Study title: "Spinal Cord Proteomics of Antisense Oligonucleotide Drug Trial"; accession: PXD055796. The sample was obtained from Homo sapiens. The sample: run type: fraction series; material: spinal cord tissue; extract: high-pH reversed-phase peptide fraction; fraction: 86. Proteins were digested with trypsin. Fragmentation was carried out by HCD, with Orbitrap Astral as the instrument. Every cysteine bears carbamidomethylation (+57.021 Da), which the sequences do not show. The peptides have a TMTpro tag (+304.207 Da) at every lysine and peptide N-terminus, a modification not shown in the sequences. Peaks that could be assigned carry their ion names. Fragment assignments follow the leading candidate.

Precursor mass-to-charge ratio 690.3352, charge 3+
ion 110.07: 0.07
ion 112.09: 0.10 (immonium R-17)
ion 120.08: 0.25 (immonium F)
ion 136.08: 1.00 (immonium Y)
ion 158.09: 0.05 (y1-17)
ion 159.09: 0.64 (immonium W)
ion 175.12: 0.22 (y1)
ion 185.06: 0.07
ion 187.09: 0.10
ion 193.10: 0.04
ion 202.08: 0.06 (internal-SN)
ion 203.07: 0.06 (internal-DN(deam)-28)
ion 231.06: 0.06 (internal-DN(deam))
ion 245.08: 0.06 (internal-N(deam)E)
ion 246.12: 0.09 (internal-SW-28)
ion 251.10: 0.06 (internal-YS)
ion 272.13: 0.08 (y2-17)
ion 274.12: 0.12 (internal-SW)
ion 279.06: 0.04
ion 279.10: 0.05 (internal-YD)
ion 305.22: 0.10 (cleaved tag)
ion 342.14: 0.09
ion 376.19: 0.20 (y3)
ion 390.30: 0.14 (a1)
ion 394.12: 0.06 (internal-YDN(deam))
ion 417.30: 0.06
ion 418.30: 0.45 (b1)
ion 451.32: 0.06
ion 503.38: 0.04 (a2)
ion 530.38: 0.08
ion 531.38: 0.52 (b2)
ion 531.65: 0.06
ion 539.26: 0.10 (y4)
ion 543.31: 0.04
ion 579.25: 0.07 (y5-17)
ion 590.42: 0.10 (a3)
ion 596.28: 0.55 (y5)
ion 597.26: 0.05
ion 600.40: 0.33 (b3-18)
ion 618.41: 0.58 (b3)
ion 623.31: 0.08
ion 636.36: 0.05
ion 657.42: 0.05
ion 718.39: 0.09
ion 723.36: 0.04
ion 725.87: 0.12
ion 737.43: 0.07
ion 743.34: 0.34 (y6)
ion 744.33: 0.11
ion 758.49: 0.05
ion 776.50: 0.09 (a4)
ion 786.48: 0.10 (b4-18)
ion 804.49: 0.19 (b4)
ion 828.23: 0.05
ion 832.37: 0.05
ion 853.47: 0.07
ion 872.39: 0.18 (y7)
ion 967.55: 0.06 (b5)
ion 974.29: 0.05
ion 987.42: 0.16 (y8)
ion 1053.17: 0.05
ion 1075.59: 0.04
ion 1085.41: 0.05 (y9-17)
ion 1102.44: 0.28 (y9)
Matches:
1. LISWYDN(deam)EFGYSNR (very high)
Modified residues: deamidation on N7
Formula: C89[13C]7H134N20[15N]2O29
Explained intensity: 81%
Bonds covered: 12 of 13
From protein: Glyceraldehyde-3-phosphate dehydrogenase (GAPDH, P04406)
Location: 310-323
Taxon: Homo sapiens
Neutral mass: 2067.984 Da